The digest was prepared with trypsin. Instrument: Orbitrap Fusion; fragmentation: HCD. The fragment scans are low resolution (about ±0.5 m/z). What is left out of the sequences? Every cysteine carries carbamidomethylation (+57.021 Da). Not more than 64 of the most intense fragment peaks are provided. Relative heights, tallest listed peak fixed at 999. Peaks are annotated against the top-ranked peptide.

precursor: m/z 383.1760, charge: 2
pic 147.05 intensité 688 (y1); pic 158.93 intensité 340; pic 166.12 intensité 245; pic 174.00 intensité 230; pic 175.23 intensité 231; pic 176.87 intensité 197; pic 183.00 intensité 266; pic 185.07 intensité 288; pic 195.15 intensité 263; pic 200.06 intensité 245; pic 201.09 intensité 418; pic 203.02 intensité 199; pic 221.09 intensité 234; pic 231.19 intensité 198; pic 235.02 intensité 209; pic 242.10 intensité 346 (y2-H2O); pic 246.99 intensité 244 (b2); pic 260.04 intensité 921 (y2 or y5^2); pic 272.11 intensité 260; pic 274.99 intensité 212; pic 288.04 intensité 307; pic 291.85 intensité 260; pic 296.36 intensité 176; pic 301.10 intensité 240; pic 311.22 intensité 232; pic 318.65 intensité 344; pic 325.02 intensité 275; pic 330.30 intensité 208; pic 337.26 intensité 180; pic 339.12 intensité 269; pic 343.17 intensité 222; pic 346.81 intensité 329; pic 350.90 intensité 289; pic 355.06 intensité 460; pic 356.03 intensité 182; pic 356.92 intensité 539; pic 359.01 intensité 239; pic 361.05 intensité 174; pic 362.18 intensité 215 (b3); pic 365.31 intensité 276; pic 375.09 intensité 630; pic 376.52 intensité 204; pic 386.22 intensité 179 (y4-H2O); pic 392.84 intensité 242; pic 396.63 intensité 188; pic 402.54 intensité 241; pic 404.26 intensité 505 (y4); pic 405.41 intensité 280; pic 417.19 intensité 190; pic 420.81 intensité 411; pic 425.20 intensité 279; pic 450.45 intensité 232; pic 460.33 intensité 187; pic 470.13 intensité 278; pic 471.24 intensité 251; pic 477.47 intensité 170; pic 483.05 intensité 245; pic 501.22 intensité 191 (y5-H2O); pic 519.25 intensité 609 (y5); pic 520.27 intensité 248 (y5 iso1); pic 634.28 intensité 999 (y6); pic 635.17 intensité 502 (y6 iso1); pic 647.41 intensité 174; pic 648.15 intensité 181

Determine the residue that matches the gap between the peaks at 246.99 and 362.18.
The step is 115.19; aspartate (D) has residue mass 115.03 and matches it.

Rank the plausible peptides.
* MDDGSLK - 99%

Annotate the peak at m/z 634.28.
m/z 634.28 = y6; the last 6 residues (DDGSLK), charge 1+.

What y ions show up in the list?
y1, y4, y5 and y6.